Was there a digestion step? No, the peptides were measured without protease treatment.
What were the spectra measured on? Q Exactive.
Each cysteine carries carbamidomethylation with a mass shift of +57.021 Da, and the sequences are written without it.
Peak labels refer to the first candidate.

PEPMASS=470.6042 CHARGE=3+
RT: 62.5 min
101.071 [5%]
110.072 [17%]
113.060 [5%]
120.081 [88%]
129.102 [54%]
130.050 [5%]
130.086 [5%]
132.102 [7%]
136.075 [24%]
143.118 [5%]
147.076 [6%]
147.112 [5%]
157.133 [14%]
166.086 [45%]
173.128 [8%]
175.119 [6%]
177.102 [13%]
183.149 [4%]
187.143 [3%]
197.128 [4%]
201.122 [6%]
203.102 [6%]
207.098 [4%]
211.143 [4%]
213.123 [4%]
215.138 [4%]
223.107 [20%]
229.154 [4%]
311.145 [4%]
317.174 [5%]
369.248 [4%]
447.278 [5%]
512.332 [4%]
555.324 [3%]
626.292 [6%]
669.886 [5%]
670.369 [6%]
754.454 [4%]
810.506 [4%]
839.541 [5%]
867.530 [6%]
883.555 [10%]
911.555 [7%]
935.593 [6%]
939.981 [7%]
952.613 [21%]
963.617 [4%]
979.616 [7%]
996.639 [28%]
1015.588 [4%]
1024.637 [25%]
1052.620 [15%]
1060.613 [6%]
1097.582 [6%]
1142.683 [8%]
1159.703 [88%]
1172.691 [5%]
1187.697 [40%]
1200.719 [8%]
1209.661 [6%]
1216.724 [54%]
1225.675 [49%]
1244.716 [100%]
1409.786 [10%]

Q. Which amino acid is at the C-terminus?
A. F, phenylalanine.

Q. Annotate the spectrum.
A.
y1 166.086
y2 223.107
y9 1097.582
y10 1225.675
y11(2+) 669.886
b7 810.506
b8 911.555
b9 1024.637
b10 1187.697
b11 1244.716
b8-H2O(2+) 447.278
a2 157.133
a8 883.555
a9 996.639
a10 1159.703
a11 1216.724
internal TL-CO 187.143
internal TL-H2O 197.128
internal TL 215.138
Q immonium 101.071
F immonium 120.081
Y immonium 136.075

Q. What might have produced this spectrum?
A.
1) ALKRQGRTLYGF (0.99)

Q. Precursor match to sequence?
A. Using the theoretical m/z of 470.6052, one obtains an error of -2.2 ppm.

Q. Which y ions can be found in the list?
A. y1, y2, y9, y10 and y11.